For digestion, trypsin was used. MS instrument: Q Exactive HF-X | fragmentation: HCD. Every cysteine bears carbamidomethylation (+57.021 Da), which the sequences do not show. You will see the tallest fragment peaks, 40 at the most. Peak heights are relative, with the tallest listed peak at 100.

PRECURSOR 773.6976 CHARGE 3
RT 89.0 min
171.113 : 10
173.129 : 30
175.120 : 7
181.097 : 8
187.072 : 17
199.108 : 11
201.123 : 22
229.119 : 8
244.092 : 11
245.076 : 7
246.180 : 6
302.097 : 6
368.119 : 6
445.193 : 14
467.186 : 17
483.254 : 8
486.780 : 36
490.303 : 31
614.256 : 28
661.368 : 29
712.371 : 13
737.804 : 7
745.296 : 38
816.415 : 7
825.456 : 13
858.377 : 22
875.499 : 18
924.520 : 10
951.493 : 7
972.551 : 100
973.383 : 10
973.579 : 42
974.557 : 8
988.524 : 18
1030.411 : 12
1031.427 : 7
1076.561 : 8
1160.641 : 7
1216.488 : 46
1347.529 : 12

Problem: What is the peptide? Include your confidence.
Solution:
#1 HDDVFMLDGEGMPTIGNPFVK (99%)

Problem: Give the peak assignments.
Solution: int(IG) at 171.113, int(PT-H2O) at 181.097, int(GE) at 187.072, int(PT) at 199.108, int(LD-CO) at 201.123, int(LD) at 229.119, int(GEG) at 244.092, y2 at 246.180, int(DGE) at 302.097, b3 at 368.119, b4 at 467.186, int(PTIGN) at 483.254, y9++ at 486.780, y4 at 490.303, b5 at 614.256, y6 at 661.368, b6 at 745.296, b7 at 858.377, y8 at 875.499, y9 at 972.551, b9 at 1030.411, b11 at 1216.488, b12 at 1347.529

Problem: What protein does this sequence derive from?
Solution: Heat shock protein 40 (Hsp, D7FQK4), residues 326 to 346.

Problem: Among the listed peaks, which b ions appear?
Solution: b3, b4, b5, b6, b7, b9, b11 and b12.

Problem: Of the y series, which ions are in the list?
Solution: y2, y4, y6, y8 and y9.

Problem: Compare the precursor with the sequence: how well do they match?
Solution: Using the theoretical m/z of 773.6977, one obtains an error of -0.1 ppm.